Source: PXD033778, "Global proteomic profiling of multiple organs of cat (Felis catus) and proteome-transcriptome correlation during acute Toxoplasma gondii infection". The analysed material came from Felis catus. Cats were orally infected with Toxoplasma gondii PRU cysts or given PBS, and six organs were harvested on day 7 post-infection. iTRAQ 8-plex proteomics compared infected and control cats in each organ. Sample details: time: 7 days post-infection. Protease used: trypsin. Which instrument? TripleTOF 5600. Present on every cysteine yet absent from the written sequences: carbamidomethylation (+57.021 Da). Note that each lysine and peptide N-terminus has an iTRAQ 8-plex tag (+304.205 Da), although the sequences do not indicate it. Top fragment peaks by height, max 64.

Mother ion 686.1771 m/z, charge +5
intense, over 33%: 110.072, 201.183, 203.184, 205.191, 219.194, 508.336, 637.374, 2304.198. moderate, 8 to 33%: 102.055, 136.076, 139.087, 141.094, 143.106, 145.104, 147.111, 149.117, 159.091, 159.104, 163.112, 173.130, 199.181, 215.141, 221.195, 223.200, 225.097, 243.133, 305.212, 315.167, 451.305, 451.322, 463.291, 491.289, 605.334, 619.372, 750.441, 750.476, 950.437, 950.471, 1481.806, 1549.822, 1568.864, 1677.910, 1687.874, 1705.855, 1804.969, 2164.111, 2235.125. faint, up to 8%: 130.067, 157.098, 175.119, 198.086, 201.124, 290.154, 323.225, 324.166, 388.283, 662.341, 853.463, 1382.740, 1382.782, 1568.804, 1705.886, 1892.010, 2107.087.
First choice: WNTEDKVSHVSTGGGASLELLEGK
Reliability: almost certain, 99%
Monoisotopic mass: 3425.8559 Da
Mass error: -2.0 ppm
From protein: Phosphoglycerate kinase (PGK1, A0ABI7VS79)
Protein positions: 383-406
Stretches of unproven order: T3-D5, T12-G14, S17-L20
Assignments: 102.055 -> immonium E, 110.072 -> immonium H, 159.091 -> immonium W, 201.124 -> internal-SL, 225.097 -> internal-SH, 243.133 -> internal-LE, 305.212 -> whole tag, 324.166 -> internal-VSH, 451.322 -> y_1, 463.291 -> a_1, 491.289 -> b_1, 508.336 -> y_2, 605.334 -> b_2, 619.372 -> y_3-H2O, 637.374 -> y_3, 750.476 -> y_4, 853.463 -> b_9^2, 950.437 -> b_5, 1382.740 -> b_6, 1481.806 -> b_7, 1568.864 -> b_8, 1677.910 -> a_9, 1687.874 -> b_9-H2O, 1705.886 -> b_9, 1804.969 -> b_10, 1892.010 -> b_11, 2107.087 -> b_14, 2164.111 -> b_15, 2235.125 -> b_16, 2304.198 -> b_17-H2O